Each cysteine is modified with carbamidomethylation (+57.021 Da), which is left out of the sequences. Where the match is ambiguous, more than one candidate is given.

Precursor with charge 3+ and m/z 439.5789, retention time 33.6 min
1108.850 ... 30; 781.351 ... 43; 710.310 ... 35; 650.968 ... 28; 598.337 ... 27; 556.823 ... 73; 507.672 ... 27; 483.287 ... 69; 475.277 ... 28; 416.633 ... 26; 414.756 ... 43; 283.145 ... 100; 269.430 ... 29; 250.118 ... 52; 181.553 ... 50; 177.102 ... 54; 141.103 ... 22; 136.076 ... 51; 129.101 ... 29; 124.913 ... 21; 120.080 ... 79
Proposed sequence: GFFHGVREIVR (90%)
Formula: C61H93N19O14; Error: -0.1 ppm; Matched intensity: 35%; Bonds covered: 3 of 10; Protein match: Tricarboxylate transport protein, mitochondrial (SLC25A1, P53007); Position in protein: 163-173; Residues the ladder does not order: G1-F2, G5-R11
Matched peaks: imm(F) 120.080, y(9)(2+) 556.823, y(8)(2+) 483.287, a(2) 177.102, y(7)(2+) 414.756

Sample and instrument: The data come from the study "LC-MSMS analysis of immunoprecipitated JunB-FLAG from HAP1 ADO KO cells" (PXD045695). Species: Homo sapiens. Conditions of this sample: strain: HAP1; material: cells; genotype: ADO knockout, transfected with JUNB-FLAG plasmid; health: chronic myelogenous leukemia derived cell line; treatment: non-targeting control siRNA; dose: 25 nM siRNA; medium: IMDM; extract: JUNB-FLAG immunoprecipitation (Flag-Trap), Arg-C digest. Acquisition: HCD on Orbitrap Eclipse.